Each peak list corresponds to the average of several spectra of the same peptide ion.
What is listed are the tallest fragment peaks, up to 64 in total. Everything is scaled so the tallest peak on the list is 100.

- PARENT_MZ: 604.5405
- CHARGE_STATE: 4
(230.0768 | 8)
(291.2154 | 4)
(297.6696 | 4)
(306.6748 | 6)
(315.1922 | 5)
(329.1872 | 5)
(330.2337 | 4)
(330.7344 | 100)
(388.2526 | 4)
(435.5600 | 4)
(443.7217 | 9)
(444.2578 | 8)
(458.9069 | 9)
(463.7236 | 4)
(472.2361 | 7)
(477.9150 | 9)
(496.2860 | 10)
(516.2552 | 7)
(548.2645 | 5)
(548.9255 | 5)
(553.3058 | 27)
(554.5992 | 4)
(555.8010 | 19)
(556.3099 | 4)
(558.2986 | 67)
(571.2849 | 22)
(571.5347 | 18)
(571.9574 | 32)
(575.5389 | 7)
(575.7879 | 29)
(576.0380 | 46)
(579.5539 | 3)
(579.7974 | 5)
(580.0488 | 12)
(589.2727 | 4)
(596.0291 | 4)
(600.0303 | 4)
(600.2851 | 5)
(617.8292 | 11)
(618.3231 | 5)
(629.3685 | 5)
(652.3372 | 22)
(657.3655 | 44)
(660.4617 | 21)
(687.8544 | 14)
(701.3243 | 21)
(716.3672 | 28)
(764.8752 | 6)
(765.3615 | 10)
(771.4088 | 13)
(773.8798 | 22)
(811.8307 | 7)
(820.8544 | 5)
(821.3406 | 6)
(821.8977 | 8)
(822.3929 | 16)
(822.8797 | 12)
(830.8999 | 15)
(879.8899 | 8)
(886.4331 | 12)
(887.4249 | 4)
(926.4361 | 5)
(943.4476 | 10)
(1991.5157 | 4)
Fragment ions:
| m/z | ion |
|---|---|
| 230.0768 | internal ND |
| 291.2154 | y1 |
| 330.7344 | y3(2+) |
| 388.2526 | y4(2+) |
| 444.2578 | b3 |
| 496.2860 | y6(2+) |
| 548.9255 | y12(3+) |
| 553.3058 | y7(2+) |
| 558.2986 | b4 |
| 580.0488 | parent-H3PO4(4+) |
| 600.0303 | parent-H2O(4+) |
| 600.2851 | parent-NH3(4+) |
| 617.8292 | y8(2+) |
| 618.3231 | y8(2+) iso1 |
| 629.3685 | a5 |
| 652.3372 | y9-H3PO4(2+) |
| 657.3655 | b5 |
| 660.4617 | y3 |
| 687.8544 | y10-H3PO4(2+) |
| 701.3243 | y9(2+) |
| 716.3672 | y11-H3PO4(2+) |
| 765.3615 | y11(2+) |
| 771.4088 | b6 |
| 773.8798 | y12-H3PO4(2+) |
| 822.8797 | y12(2+) |
| 830.8999 | y13-H3PO4(2+) |
| 879.8899 | y13(2+) |
| 886.4331 | b7 |
| 887.4249 | b7 iso1 |
| 926.4361 | b8-NH3 |
| 943.4476 | b8 |
Candidates:
  (itraq4)-LGENVNDGAS(ph)ENSEDPK(itraq4)K(itraq4) (near certain)
Theoretical neutral mass: 2414.1328 Da
Order taken from the database: L1-E3, S13-E14, P16-K17

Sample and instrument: The specimen is from Plasmodium falciparum. Fragmentation used: HCD.